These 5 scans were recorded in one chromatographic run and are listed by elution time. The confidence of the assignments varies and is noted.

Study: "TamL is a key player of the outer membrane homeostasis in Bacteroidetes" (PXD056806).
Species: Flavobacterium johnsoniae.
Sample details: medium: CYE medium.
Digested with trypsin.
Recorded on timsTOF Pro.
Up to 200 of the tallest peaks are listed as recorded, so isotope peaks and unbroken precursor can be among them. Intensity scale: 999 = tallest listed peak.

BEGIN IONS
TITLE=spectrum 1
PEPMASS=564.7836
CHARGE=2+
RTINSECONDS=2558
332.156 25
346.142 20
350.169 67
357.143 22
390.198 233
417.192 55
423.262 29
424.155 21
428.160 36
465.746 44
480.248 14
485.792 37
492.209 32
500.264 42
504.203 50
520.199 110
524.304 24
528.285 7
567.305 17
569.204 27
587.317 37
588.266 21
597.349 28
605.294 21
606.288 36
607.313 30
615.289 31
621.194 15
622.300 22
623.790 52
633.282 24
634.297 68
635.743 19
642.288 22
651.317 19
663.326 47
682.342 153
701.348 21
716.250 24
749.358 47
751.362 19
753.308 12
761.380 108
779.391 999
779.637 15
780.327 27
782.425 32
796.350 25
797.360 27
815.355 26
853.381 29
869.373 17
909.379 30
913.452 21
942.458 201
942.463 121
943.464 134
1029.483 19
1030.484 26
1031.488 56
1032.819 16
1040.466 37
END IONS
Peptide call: none found
Observed mass: 1127.553 Da

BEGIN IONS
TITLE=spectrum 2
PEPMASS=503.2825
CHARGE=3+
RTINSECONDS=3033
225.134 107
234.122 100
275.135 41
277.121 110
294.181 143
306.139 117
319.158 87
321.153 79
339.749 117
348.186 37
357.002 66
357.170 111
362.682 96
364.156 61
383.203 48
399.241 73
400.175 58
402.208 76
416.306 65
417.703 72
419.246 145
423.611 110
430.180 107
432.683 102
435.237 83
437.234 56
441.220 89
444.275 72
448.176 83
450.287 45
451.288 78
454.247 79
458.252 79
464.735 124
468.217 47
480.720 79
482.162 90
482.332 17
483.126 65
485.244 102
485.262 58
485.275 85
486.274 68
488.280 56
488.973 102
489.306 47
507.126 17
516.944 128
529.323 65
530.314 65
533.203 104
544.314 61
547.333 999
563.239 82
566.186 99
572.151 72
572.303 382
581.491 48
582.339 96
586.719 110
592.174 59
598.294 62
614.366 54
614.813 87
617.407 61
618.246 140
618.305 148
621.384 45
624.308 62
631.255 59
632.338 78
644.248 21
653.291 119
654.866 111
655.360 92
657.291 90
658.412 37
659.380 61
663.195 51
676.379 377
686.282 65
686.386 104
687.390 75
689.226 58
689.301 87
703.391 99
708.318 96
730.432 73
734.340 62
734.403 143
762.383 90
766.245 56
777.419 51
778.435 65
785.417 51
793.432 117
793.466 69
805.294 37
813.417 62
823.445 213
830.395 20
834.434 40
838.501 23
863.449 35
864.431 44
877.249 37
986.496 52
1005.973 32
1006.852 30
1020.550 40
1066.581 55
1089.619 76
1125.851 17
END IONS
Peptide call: SIKNEIFEPFRK
ID confidence: leaning
Observed mass: 1506.826 Da
Fragment annotation: y3 (450.29), y4-H2O (529.32), y4-NH3 (530.31), y4 (547.33), b5 (572.30), y5 (676.38), y6 (823.45)

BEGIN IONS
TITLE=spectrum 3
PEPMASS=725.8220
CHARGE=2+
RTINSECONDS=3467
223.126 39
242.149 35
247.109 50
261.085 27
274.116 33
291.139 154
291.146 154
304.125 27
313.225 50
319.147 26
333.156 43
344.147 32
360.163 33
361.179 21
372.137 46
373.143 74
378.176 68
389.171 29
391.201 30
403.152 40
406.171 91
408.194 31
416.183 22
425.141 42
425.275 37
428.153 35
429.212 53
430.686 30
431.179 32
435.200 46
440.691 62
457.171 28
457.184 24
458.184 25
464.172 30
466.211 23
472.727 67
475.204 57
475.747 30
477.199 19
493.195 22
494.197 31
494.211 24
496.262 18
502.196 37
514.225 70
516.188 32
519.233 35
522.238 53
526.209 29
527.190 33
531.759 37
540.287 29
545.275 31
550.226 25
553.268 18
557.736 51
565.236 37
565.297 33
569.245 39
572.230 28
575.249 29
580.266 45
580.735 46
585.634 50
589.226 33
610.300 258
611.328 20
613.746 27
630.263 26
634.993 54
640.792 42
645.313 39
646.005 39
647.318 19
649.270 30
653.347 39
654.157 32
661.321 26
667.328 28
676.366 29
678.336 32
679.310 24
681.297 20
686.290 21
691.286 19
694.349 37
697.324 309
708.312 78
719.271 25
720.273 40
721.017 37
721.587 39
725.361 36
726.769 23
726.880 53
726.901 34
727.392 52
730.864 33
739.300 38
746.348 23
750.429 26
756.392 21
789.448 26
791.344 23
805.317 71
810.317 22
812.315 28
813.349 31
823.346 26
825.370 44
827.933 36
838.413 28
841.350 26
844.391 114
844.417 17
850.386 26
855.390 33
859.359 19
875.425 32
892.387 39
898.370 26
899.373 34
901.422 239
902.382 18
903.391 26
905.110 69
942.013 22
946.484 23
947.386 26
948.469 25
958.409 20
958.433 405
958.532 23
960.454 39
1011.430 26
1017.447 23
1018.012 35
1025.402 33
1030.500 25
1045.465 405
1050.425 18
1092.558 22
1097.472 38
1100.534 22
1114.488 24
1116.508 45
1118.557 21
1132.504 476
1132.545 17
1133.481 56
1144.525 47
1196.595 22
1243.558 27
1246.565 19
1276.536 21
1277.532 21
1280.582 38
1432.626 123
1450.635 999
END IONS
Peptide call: not identified
Observed mass: 1449.629 Da

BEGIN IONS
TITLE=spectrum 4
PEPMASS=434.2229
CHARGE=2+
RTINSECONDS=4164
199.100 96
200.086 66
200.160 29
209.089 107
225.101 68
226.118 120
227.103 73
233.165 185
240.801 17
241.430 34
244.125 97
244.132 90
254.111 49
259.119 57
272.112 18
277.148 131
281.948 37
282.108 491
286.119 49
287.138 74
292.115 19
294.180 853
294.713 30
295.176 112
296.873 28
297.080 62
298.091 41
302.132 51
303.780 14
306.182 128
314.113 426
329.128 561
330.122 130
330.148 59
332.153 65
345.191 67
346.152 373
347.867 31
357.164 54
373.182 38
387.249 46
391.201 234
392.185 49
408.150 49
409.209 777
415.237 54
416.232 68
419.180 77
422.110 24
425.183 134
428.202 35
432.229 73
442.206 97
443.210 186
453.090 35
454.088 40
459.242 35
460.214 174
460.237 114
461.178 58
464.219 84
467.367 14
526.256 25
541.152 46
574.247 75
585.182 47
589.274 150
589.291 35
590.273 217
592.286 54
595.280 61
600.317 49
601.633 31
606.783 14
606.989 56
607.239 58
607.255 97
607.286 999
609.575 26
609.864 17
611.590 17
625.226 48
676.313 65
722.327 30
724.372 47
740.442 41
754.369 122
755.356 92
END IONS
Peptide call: no peptide assigned
Observed mass: 866.431 Da

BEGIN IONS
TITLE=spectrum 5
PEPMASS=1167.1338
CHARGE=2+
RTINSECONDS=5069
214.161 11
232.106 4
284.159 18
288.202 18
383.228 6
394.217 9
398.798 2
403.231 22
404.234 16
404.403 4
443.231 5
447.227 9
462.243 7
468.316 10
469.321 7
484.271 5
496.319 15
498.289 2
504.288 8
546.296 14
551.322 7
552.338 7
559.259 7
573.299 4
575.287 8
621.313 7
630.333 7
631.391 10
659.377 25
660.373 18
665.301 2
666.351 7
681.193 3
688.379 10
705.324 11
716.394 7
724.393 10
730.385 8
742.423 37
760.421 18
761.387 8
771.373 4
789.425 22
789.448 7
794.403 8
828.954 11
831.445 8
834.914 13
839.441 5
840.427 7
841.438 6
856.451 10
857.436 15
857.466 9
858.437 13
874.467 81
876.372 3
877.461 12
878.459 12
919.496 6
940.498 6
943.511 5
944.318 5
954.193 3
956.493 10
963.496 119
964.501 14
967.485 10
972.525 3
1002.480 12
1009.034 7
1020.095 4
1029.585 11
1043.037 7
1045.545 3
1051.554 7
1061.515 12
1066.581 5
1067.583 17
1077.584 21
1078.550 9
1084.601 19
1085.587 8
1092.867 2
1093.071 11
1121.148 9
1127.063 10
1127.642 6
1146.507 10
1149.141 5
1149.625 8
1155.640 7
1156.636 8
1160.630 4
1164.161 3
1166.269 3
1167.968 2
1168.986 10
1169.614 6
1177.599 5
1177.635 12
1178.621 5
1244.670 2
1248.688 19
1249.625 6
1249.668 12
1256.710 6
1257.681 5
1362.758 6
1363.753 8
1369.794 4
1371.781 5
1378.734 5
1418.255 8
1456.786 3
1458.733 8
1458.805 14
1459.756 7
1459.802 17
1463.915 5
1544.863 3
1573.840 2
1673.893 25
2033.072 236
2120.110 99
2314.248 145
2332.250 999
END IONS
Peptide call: IVSPVYTNPIATISSSWLDIR via the M+1 peak
ID confidence: fairly confident
Theoretical neutral mass: 2331.2474 Da; Cleavages seen: 14 of 20; Observed mass: 2332.253 Da (M+1 peak); Residues whose order the peaks leave open: I1-V2, P4-V5, P9-I10, S16-L18, I20-R21
Fragment annotation: internal VSP (284.16), y2 (288.20), internal VSPV (383.23), y3 (403.23), internal SPVY (447.23), a5 (468.32), b5 (496.32), internal PVYTN (575.29), b6 (659.38), b7-H2O (742.42), b7 (760.42), y6 (789.43), b8-H2O (856.45), b8-NH3 (857.44), b8-NH3+i (858.44), b8 (874.47), y8 (963.50), y8+i (964.50), y19-H2O(2+) (1051.55), b10-H2O (1066.58), b10-NH3 (1067.58), b10 (1084.60), a11 (1127.64), b11 (1155.64), b11+i (1156.64), y10 (1177.64), b12 (1256.71), b13 (1369.79), b14 (1456.79), y13 (1458.81), y13+i (1459.80), y15 (1673.89), y18 (2033.07), y19 (2120.11), p (2332.25)